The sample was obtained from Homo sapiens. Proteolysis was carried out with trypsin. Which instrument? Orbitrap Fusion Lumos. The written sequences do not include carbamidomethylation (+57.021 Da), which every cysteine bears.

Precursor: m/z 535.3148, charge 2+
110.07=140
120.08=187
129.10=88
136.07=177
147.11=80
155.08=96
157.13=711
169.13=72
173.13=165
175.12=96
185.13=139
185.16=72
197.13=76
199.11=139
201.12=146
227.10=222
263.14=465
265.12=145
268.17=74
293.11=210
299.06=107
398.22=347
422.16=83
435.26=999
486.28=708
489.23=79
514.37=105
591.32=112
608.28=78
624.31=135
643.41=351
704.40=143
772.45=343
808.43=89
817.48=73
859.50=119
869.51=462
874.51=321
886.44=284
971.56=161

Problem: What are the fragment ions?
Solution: y1 175.12; y4 514.37; y5 643.41; y6 772.45; y7 869.51; y7^2+ 435.26; b2 201.12; a2 173.13

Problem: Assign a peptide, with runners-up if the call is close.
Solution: LSPEELLLR
Certainty: secure, 99%

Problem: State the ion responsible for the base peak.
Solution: You are looking at y7^2+ at m/z 435.26, which corresponds to the last 7 residues (PEELLLR), charge 2+.

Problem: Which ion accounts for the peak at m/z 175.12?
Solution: That peak, m/z 175.12, is y1: the last residue (R), charge 1+.

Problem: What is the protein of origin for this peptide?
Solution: Plastin-1 (PLS1, Q14651), residues 266 to 274; it is shared, with other genes numbering 2.

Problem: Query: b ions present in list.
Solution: b2.